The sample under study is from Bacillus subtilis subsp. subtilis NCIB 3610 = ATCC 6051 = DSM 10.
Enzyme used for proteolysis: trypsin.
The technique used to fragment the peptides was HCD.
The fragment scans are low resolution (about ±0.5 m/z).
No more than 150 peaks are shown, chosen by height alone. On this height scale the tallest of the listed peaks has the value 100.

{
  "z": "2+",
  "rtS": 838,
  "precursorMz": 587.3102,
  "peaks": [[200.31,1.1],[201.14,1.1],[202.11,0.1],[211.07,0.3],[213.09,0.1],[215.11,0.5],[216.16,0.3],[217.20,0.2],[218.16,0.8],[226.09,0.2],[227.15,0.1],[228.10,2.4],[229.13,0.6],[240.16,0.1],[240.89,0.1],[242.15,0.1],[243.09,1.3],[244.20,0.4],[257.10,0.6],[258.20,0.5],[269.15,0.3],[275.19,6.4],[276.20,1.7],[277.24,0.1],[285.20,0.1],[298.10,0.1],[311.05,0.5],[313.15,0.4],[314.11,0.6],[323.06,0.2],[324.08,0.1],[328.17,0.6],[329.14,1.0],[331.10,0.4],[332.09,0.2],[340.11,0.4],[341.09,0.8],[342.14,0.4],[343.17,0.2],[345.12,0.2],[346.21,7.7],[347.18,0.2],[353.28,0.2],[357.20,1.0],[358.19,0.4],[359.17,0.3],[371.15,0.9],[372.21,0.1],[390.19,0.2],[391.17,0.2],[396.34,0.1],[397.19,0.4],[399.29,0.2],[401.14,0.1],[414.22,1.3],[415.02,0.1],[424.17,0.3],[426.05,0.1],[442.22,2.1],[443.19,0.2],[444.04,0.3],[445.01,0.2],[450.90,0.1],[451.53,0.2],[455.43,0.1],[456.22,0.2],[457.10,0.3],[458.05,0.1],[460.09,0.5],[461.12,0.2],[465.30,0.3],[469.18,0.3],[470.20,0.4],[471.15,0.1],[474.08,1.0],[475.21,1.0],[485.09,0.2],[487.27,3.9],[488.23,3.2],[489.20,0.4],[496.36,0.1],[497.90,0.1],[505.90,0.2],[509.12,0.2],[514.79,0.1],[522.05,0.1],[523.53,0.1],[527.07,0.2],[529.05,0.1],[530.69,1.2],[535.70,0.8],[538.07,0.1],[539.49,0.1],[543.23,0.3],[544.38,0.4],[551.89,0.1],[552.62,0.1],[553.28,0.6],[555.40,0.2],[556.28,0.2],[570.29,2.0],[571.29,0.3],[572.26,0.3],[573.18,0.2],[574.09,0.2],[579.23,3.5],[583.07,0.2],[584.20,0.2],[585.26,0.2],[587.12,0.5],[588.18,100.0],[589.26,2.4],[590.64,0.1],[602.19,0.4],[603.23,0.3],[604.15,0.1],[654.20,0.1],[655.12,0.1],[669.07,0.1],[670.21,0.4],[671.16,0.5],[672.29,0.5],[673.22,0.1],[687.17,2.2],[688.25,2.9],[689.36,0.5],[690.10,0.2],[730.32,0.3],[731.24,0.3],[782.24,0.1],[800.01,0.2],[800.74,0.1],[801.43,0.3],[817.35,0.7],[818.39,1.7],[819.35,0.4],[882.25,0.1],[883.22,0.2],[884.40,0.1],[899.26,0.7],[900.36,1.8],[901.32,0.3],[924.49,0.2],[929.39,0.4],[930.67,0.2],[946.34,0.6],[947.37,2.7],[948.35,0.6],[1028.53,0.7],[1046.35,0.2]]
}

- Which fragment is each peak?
  275.19 y2, 390.19 y3, 487.27 y4, 730.32 y6, 817.35 y7, 228.10 b2, 357.20 b3, 687.17 b6, 899.26 b8, 470.20 y4-17, 585.26 y5-17, 929.39 y8-17, 211.07 b2-17, 340.11 b3-17, 329.14 a3, 579.23 prec-17^2, 358.19 b3+i, 471.15 y4-17+i

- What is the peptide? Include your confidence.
  NLESKDPDKK
Probability correct: 0.99
Next best: n/a

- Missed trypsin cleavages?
  The chain stayed uncut after K5 and K9, which makes 2.

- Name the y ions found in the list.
  y2, y3, y4, y6 and y7.

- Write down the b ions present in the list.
  b2, b3, b6 and b8.

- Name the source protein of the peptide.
  Probable amino-acid-binding protein YxeM (yxeM, P54952), residues 153 to 162.